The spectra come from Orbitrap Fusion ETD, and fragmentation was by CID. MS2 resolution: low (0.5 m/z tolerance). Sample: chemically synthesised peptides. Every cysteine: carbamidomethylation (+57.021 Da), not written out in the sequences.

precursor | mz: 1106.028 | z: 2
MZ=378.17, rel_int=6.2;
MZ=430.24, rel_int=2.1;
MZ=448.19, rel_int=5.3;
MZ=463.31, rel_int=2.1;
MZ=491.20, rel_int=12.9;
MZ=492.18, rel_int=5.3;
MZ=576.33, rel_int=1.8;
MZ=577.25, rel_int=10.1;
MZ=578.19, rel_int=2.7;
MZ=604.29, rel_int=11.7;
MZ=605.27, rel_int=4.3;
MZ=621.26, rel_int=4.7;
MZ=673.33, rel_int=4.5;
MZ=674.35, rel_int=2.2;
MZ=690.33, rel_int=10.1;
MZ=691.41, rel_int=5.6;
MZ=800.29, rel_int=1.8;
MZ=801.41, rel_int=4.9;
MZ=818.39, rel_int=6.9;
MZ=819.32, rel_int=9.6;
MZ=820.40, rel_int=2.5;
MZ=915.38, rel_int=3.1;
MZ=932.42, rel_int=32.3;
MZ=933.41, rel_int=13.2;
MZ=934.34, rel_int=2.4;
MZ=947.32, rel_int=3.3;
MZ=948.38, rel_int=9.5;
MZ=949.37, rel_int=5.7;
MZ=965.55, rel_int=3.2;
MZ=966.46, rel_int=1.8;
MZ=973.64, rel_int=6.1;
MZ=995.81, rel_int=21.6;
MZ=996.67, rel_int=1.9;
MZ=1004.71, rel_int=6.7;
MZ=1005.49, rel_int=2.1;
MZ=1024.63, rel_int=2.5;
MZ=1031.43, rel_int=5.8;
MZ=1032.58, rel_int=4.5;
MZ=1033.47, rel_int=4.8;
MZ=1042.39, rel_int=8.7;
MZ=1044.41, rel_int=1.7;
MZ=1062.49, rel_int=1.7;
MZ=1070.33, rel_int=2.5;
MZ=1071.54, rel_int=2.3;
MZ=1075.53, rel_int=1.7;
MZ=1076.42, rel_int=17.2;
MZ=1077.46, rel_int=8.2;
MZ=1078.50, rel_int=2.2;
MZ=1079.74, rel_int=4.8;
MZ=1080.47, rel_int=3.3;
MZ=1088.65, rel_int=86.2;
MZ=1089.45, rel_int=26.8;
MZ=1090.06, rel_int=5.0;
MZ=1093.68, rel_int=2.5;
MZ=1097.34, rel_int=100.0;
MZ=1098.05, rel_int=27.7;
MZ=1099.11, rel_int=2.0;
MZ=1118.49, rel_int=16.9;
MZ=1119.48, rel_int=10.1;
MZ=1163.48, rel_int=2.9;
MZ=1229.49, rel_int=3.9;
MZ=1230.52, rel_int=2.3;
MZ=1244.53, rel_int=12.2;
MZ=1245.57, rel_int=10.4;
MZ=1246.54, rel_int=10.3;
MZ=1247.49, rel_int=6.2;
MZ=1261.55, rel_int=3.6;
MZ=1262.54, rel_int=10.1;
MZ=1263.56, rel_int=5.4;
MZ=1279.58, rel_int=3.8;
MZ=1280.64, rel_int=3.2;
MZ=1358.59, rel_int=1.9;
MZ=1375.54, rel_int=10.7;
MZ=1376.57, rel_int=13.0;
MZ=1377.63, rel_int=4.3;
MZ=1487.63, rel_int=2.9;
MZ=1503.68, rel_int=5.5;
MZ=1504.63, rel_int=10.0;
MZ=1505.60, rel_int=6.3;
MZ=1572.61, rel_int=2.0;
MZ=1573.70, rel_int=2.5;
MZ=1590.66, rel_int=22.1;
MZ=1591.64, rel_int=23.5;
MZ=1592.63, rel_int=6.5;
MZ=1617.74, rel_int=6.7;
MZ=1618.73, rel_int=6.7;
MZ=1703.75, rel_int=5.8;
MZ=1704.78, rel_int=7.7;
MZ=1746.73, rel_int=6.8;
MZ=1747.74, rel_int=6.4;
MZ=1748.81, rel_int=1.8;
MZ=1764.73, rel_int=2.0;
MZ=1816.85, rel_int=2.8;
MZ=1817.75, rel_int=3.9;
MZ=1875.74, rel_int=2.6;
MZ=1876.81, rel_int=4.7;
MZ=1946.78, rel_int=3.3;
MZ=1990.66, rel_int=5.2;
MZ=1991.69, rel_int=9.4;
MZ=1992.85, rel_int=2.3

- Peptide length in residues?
  Residue count: 19.

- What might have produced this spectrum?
  #1 QHELLSQEQSVNQLEEDGK, 99%

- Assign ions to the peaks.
  b3-17: 378.17
y4-18: 430.24
y4: 448.19
b4-17: 491.20
b4-17 isotope: 492.18
y5: 577.25
y5 isotope: 578.19
b5-17: 604.29
b5-17 isotope: 605.27
b5: 621.26
y6-17: 673.33
y6-17 isotope: 674.35
y6 or b6-18: 690.33
y7-17: 801.41
b7-17: 819.32
b7-17 isotope: 820.40
y8-17: 915.38
y8: 932.42
y8 isotope: 933.41
b8-18: 947.32
b8-17: 948.38
b8-17 isotope: 949.37
b8: 965.55
b8 isotope: 966.46
y17^2+: 973.64
y9: 1031.43
y9 isotope: 1032.58
y18^2+: 1042.39
b9-18: 1075.53
b9-17: 1076.42
b9-17 isotope: 1077.46
precursor-18^2+: 1097.34
y10: 1118.49
y10 isotope: 1119.48
b10-17: 1163.48
y11-17: 1229.49
y11-17 isotope: 1230.52
y11: 1246.54
y11 isotope: 1247.49
b11-18: 1261.55
b11-17: 1262.54
b11-17 isotope: 1263.56
b11: 1279.58
b11 isotope: 1280.64
y12-17: 1358.59
y12: 1375.54
b12-17: 1376.57
b12-17 isotope: 1377.63
b13-17: 1504.63
b13-17 isotope: 1505.60
y14-18: 1572.61
y14-17: 1573.70
y14: 1590.66
y14 isotope: 1591.64
b14-17: 1617.74
b14-17 isotope: 1618.73
y15: 1703.75
b15-17: 1746.73
b15-17 isotope: 1747.74
y16: 1816.85